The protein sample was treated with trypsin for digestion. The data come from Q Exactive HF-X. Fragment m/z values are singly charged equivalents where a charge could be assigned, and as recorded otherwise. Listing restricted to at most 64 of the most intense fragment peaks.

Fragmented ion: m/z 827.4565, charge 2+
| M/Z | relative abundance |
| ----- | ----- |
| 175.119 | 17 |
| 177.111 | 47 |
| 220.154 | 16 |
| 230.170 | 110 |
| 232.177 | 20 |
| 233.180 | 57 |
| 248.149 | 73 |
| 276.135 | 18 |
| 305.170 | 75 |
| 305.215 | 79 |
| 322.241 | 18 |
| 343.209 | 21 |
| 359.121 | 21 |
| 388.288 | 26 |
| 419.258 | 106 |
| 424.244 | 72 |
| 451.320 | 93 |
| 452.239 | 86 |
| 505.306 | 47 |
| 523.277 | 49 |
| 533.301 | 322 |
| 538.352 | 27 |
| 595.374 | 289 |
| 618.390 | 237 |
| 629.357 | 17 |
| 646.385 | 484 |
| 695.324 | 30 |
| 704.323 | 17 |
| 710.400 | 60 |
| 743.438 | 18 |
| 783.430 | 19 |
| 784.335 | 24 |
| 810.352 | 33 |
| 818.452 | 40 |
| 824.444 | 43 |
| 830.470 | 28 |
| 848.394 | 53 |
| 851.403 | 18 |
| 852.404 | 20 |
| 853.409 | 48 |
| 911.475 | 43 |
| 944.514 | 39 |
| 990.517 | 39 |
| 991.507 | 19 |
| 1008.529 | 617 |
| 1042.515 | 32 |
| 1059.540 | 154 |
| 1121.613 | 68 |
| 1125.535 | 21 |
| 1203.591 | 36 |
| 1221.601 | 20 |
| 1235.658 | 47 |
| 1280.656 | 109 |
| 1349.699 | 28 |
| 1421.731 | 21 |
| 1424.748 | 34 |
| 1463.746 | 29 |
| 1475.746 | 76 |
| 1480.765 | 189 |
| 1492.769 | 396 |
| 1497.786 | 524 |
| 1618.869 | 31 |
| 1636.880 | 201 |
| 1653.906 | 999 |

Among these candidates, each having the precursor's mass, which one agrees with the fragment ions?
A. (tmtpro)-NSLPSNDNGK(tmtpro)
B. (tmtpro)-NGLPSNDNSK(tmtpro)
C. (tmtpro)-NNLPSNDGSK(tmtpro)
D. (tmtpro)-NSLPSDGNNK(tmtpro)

Choose C, (tmtpro)-NNLPSNDGSK(tmtpro). For the b and y ions, the match counts are 4 for A, 5 for B, 17 for C and 4 for D.

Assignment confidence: 99%
Peak annotations:
305.215	whole tag
419.258	b1
451.320	y1
505.306	a2
533.301	b2
538.352	y2
595.374	y3
618.390	a3
629.357	b3-NH3
646.385	b3
710.400	y4
743.438	b4
818.452	p-H2O(2+)
824.444	y5
830.470	b5
911.475	y6
944.514	b6
990.517	y7-H2O
991.507	y7-NH3
1008.529	y7
1042.515	b7-NH3
1059.540	b7
1121.613	y8
1203.591	b9
1235.658	y9
1653.906	p